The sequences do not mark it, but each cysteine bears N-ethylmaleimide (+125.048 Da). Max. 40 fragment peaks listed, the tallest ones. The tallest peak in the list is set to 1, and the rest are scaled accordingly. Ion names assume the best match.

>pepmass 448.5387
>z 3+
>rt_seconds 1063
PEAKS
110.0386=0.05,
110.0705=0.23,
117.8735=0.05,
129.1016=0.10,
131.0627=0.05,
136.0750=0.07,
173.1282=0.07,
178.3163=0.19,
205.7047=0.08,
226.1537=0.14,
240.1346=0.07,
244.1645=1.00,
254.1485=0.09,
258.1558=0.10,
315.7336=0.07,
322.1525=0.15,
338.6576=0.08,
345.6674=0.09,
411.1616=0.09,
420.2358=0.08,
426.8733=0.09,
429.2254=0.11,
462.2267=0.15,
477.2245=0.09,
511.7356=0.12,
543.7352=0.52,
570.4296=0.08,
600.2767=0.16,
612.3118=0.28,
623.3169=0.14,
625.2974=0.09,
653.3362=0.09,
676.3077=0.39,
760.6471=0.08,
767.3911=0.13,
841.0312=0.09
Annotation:
  322.1525 y2
  676.3077 y6
  338.6576 y6++
  543.7352 y10++
  600.2767 y11++
  511.7356 b11++
  258.1558 y2-CH4SO
  612.3118 y6-CH4SO
  240.1346 b3-H2O
  411.1616 int SDAH
  110.0705 imm H
Matches:
1) GSLSDAHPAADM[Oxidation]R, probable
PTMs: oxidation on M12 | Molecular formula: C53H86N18O21S | Intensity explained: 40% | Protein: BY PROTMAP: gi|342319280|gb|EGU11229.1| Serine/arginine repetitive matrix protein 2 [Rhodotorula glutinis ATCC 204091] (FGENESH: predicted gene_1.830, A0A0K3C5K5)

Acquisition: The study covers Yarrowia lipolytica and Rhodotorula toruloides. Experimental condition: strain: IFO0880; material: cells; method: label-free data-dependent acquisition, Orbitrap Fusion Lumos. Peptides were produced with trypsin as the protease. Method used for fragmentation: HCD.